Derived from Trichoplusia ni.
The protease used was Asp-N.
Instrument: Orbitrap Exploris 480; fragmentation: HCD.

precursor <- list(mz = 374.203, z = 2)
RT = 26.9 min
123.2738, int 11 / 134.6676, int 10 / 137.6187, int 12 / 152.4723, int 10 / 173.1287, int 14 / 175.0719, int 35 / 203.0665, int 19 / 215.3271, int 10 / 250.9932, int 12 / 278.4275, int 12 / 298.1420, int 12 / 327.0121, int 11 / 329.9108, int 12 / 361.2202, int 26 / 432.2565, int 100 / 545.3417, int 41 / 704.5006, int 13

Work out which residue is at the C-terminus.
Serine, i.e. S.

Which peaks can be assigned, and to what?
175.0719 = a2, 203.0665 = b2, 298.1420 = b3-18, 361.2202 = y3, 432.2565 = y4, 545.3417 = y5

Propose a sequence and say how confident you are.
DSLAVRS - secure